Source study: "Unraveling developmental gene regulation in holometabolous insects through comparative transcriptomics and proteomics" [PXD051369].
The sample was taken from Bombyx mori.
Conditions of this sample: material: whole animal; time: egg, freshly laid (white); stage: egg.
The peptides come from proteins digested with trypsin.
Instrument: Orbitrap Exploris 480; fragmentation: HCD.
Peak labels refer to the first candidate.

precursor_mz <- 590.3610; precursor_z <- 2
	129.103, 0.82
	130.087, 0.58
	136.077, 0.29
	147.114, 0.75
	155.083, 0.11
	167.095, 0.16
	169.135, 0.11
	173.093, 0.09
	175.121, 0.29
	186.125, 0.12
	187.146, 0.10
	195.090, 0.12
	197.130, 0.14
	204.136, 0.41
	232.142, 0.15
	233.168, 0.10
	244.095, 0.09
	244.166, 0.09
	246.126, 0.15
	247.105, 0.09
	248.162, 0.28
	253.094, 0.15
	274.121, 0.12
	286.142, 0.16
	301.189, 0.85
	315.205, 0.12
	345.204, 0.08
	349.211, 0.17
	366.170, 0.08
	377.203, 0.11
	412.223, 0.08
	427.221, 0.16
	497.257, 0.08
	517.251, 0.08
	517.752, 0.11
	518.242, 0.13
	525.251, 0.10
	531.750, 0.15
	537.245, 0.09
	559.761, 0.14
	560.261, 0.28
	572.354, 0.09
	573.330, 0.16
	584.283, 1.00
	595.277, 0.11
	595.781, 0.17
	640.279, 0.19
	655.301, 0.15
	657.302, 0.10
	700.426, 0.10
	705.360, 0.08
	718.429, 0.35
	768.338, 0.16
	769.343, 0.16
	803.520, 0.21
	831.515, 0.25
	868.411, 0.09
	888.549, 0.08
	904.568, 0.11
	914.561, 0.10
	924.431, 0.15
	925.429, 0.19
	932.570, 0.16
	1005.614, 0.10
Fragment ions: [(147.11, "y1 +K"), (248.16, "y2 +T"), (349.21, "y3 +T"), (718.43, "b6"), (831.52, "b7 +I"), (932.57, "b8 +T"), (129.10, "y1-H2O"), (130.09, "y1-NH3"), (1005.61, "y9-H2O"), (700.43, "b6-H2O"), (914.56, "b8-H2O"), (803.52, "a7"), (904.57, "a8")]
Top hit: RLIFSTITTK
Assignment confidence: good
Competing matches: none in contention
Theoretical neutral mass: 1178.7023 Da
Share of listed intensity explained: 32%
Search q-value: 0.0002
Measured neutral mass: 1178.707 Da